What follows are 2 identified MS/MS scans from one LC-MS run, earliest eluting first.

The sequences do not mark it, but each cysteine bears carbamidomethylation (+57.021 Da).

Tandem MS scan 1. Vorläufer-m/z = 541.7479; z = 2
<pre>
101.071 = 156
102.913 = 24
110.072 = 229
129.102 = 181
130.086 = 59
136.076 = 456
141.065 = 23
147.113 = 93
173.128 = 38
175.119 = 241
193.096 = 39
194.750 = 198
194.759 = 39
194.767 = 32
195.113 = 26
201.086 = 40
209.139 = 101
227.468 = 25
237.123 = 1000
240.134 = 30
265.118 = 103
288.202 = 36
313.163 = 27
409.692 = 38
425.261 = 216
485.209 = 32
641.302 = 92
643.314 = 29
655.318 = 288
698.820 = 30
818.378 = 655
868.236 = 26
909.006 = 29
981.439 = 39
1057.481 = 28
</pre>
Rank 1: TYYDDHLR, 99%
Peak labels:
| m/z | ion |
|---|---|
| 175.12 | y1 +R |
| 288.20 | y2 +L |
| 425.26 | y3 +H |
| 655.32 | y5 +DD |
| 818.38 | y6 +Y |
| 409.69 | y6(2+) |
| 981.44 | y7 +Y |
| 265.12 | b2 +TY |
| 237.12 | a2 |
| 110.07 | H immonium |
| 136.08 | Y immonium |

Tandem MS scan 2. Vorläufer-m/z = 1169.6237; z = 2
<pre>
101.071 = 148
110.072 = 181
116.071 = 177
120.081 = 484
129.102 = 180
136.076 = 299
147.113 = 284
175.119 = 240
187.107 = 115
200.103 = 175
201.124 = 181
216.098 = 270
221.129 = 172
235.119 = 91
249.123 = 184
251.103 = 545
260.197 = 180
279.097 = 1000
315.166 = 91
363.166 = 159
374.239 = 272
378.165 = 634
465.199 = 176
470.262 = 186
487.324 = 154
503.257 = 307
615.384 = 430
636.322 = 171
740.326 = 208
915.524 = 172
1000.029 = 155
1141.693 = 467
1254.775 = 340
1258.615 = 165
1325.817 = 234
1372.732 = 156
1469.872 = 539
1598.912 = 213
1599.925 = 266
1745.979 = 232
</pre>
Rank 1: DYVSQFEGSALGKQLNLKLLD, 90%
Peak labels:
| m/z | ion |
|---|---|
| 1141.69 | y10 |
| 1254.78 | y11 +L |
| 1325.82 | y12 +A |
| 1469.87 | y14 +GS |
| 1598.91 | y15 +E |
| 1745.98 | y16 +F |
| 279.10 | b2 +DY |
| 378.17 | b3 +V |
| 465.20 | b4 +S |
| 740.33 | b6 +QF |
| 251.10 | a2 |
| 187.11 | VS internal |
| 216.10 | SQ internal |
| 315.17 | VSQ internal |
| 363.17 | SQF internal |
| 101.07 | Q immonium |
| 120.08 | F immonium |
| 136.08 | Y immonium |
| 1599.93 | y15 M+1 |

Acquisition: Taxon: Homo sapiens. Experimental condition: extract: depleted plasma, basic reversed-phase peptide fraction; fraction: 3. The experiment used HCD for fragmentation.